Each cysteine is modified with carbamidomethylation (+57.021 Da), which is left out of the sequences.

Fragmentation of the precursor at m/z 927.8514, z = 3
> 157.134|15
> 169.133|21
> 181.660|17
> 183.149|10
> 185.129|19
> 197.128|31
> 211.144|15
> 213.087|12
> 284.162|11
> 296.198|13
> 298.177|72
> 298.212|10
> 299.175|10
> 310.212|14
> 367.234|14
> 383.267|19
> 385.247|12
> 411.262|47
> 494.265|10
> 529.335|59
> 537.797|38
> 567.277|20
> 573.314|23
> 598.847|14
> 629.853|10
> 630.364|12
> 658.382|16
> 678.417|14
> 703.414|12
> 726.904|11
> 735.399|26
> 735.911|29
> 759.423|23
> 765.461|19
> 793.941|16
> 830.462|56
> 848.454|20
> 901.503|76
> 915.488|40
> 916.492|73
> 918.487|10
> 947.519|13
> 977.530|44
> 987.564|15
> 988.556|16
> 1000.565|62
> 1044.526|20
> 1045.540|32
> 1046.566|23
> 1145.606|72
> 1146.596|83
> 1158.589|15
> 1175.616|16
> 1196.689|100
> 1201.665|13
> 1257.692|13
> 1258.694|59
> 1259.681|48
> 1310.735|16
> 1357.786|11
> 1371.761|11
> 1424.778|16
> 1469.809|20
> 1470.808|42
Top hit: TPVIPVASPDPALVNNPVVAATEPSVVK
Confidence in the match: 99%
Could also be: none in contention
Chemical formula: C126H209N31O39
Error: -0.0 ppm
Share of listed intensity explained: 55%
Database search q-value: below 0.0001
Source protein: Serine protease Rv3671c (Rv3671c, P9WHR9)
Protein positions: 179-206
Protein's organism: Mycobacterium tuberculosis
Residues whose order the peaks leave open: T1-V3, P5-A7, P9-D10, P11-A12, P17-V18, P24-K28
Annotated peaks: 169.13 internal PV-28, 183.15 internal IP-28, 197.13 internal PV, 211.14 internal IP, 213.09 internal PD, 284.16 internal PSV, 296.20 internal PVV, 298.18 b(3), 310.21 internal PVI, 367.23 internal PVVA, 383.27 a(4), 411.26 b(4), 494.27 internal PDPAL, 529.34 y(5), 567.28 internal PVASPD, 598.85 y(12)^2, 658.38 y(6), 678.42 b(7), 759.42 y(7), 765.46 b(8), 830.46 y(8), 901.50 y(9), 977.53 b(10), 1000.57 y(10), 1145.61 b(12), 1196.69 y(12), 1258.69 b(13), 1310.74 y(13), 1357.79 b(14), 1424.78 y(14)
Probably mixed in: ALLSPLLTEPDTVVSAAR (2+, m/z 927.02): 185.13 b(2), 298.21 b(3), 385.25 b(4), 703.41 y(7), 915.49 y(9), 1044.53 y(10)

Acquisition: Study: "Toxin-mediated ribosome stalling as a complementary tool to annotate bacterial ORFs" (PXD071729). Species: Mycobacterium tuberculosis H37Rv. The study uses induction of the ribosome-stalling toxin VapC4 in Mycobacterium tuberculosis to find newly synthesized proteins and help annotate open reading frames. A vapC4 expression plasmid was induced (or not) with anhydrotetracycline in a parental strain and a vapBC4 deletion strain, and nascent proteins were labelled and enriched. The peptides result from digestion with trypsin. The experiment used Orbitrap Eclipse as its mass spectrometer.